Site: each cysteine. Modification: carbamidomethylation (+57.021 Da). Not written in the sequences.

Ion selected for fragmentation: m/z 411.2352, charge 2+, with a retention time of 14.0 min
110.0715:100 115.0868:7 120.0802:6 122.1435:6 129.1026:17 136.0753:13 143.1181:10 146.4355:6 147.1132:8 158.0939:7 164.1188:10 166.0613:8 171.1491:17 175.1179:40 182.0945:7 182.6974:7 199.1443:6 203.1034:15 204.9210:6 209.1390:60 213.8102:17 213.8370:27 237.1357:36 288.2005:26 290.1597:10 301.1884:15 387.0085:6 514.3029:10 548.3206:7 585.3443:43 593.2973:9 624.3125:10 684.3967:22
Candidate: HVAPELR (99%)
PTMs: none | Precursor mass error: +0.4 ppm | Backbone bonds with an ion: 5 of 6 | Taxon: Mycobacterium tuberculosis
What each peak is:
110.0715 100 Imm-H
115.0868 7 n/a
120.0802 6 n/a
122.1435 6 n/a
129.1026 17 n/a
136.0753 13 n/a
143.1181 10 n/a
146.4355 6 n/a
147.1132 8 n/a
158.0939 7 y1-NH3
164.1188 10 n/a
166.0613 8 n/a
171.1491 17 n/a
175.1179 40 y1
182.0945 7 n/a
182.6974 7 n/a
199.1443 6 n/a
203.1034 15 n/a
204.9210 6 n/a
209.1390 60 a2
213.8102 17 n/a
213.8370 27 n/a
237.1357 36 b2
288.2005 26 y2
290.1597 10 b3-H2O
301.1884 15 n/a
387.0085 6 n/a
514.3029 10 y4
548.3206 7 n/a
585.3443 43 y5
593.2973 9 n/a
624.3125 10 n/a
684.3967 22 y6

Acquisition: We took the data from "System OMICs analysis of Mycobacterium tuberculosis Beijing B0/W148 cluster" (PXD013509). Species: Mycobacterium tuberculosis. Conditions of this sample: material: cells; medium: Middlebrook 7H9 with OADC; extract: whole-cell lysate, in-gel trypsin digest. The proteins were cleaved with trypsin. For these measurements the instrument was Q Exactive.